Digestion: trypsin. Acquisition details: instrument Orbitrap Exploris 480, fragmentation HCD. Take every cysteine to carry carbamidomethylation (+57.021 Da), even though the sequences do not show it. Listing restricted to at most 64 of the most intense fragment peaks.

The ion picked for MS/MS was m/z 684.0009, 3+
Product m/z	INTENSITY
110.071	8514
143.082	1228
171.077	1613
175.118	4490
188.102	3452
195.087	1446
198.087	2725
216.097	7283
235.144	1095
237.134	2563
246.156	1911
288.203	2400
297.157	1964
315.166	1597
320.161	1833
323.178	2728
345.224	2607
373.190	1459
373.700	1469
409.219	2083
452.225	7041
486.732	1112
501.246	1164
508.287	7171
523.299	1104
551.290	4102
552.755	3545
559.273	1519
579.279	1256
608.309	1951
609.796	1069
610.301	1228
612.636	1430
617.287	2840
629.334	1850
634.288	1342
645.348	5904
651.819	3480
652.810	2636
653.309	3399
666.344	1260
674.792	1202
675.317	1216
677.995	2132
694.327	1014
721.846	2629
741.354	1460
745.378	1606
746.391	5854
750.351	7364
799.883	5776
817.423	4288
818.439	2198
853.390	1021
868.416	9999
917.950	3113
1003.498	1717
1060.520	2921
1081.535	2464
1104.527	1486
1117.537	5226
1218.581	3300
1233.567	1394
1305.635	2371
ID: NTVHVGHSTGGGEATHYVAR
Match probability: 0.99
Mods: none
Calculated monoisotopic mass: 2048.9776 Da
Error: +1.6 ppm
Intensity explained: 87%
Bonds covered: 18 of 19
Neutral mass: 2048.981 Da
Residues the ladder does not order: N1-T2
Peak labels: 868.416 is y17^2, 110.071 is immonium H, 750.351 is y15^2, 216.097 is b2, 508.287 is y4, 452.225 is b4, 645.348 is y5, 746.391 is y6, 799.883 is y16^2, 1117.537 is y11, 175.118 is y1, 817.423 is y7, 551.290 is b5, 552.755 is b12^2, 188.102 is a2, 653.309 is y13^2, 1218.581 is y12, 917.950 is y18^2, 1060.520 is y10, 617.287 is b13^2, 323.178 is y5^2, 198.087 is b2-H2O, 652.810 is b14^2, 721.846 is y14^2, 345.224 is y3, 237.134 is int(VH), 1305.635 is y13, 677.995 is parent-H2O^3, 409.219 is y7^2, 297.157 is b3-H2O, 608.309 is b6, 246.156 is y2, 1003.498 is y9, 745.378 is b7, 315.166 is b3, 559.273 is y11^2, 1104.527 is b12, 373.700 is y6^2, 741.354 is y15-H2O^2, 373.190 is b7^2, 195.087 is int(GH), 1233.567 is b13, 579.279 is y17^3, 610.301 is y12^2 13C, 501.246 is int(THYV), 486.732 is b10-H2O^2, 523.299 is a5, 609.796 is y12^2, 853.390 is b17^2, 694.327 is b15-H2O^2